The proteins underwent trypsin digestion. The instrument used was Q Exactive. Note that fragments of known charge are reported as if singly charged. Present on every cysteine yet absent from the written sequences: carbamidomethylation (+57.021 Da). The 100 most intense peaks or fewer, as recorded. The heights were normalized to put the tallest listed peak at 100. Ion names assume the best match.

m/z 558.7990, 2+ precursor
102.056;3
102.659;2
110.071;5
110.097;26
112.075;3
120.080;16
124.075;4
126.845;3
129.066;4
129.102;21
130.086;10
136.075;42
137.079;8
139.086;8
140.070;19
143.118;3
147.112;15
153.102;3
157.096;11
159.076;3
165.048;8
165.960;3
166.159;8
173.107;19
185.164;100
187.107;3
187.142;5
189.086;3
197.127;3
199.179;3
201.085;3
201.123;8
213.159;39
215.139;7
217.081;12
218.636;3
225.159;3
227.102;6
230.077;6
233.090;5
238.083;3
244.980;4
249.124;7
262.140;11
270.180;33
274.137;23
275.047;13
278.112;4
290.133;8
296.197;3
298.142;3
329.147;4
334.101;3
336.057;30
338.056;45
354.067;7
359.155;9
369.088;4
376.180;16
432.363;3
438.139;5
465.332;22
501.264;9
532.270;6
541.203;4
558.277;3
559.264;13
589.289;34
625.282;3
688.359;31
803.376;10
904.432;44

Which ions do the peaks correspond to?
y1 +K 147.112 | y2 +D 262.140 | y3 +N 376.180 | y5 +GV 532.270 | y6 +G 589.289 | y7 +V 688.359 | y8 +D 803.376 | y9 +T 904.432 | b2 +LV 213.159 | y1-H2O 129.102 | y1-NH3 130.086 | y3-NH3 359.155 | b3-H2O 296.197 | a2 185.164 | VND internal 329.147

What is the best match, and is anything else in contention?
1. LVTDVGGVNDK | 99%

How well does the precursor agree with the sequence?
Theoretical m/z = 558.7984, thus error = +1.1 ppm.

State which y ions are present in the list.
y1, y2, y3, y5, y6, y7, y8 and y9.

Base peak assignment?
The peak at m/z 185.164 is a2: the first 2 residues (LV), charge 1+, minus CO.

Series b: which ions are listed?
b2.